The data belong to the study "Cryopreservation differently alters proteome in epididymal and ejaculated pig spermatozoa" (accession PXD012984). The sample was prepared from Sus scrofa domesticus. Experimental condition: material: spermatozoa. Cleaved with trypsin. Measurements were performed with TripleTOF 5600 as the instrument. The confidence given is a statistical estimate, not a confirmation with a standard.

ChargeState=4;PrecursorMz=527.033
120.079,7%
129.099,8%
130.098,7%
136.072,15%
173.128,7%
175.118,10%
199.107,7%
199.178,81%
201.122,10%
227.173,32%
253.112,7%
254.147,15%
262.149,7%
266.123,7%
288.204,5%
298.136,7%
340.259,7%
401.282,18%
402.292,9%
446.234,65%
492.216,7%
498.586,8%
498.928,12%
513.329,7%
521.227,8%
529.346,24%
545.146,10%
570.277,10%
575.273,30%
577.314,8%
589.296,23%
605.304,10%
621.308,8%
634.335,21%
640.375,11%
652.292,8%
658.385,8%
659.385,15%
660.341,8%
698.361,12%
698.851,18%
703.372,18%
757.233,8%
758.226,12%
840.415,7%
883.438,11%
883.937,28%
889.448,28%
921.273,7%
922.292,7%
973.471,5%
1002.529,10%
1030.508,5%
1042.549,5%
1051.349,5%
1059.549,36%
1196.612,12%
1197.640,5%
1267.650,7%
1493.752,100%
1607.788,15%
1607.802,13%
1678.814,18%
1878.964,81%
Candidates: {"LILSANPEAHGLWKEPSSR": "99%"}
Bond coverage: 16 of 18
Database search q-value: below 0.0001
Order not fixed by the main ion series: P16-S17
Fragment annotation: internal LS-CO (173.128) | y1 (175.118) | a2 (199.178) | internal LS (201.122) | b2 (227.173) | y2 (262.149) | internal AHG (266.123) | internal PEA (298.136) | b3 (340.259) | y4 (446.234) | internal PEAHG (492.216) | y13^3+ (498.586) | y5 (575.273) | y16^3+ (589.296) | internal PEAHGL (605.304) | y11^2+ (634.335) | y12^2+ (698.851) | y6 (703.372) | y16^2+ (883.438) | y7 (889.448) | y8 (1002.529) | y9-NH3 (1042.549) | y9 (1059.549) | y10 (1196.612) | y11 (1267.650) | y13 (1493.752) | y14 (1607.788) | y15 (1678.814) | y17 (1878.964)